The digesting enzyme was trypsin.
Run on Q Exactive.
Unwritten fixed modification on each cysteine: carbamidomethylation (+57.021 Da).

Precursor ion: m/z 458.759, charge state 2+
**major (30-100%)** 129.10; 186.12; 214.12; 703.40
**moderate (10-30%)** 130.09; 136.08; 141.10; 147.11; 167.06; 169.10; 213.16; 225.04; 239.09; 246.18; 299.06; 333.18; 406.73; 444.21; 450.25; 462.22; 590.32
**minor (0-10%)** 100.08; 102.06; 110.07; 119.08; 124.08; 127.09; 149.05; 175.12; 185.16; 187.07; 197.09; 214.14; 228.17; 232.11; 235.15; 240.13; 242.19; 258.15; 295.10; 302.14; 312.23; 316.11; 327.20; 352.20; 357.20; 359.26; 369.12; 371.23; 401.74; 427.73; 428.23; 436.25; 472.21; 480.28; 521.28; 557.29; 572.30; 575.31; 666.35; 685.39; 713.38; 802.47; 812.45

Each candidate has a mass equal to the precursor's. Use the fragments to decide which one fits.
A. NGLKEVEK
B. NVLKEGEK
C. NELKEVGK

The answer is B, NVLKEGEK. Counting the matched b and y ions gives 3 for A, 10 for B and 5 for C.

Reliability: very strong, 99%
What each peak is: 102.06 is imm E; 129.10 is y1-18; 130.09 is y1-17; 147.11 is y1; 185.16 is internal-VL-28; 186.12 is a2; 187.07 is internal-EG; 197.09 is b2-17; 213.16 is internal-VL; 214.12 is b2; 242.19 is internal-LK; 258.15 is y2-18; 316.11 is internal-EGE; 327.20 is b3; 333.18 is y3; 352.20 is y6^2+; 371.23 is internal-LKE; 401.74 is y7^2+; 444.21 is y4-18; 450.25 is parent-17^2+; 462.22 is y4; 572.30 is y5-18; 590.32 is y5; 685.39 is y6-18; 703.40 is y6; 802.47 is y7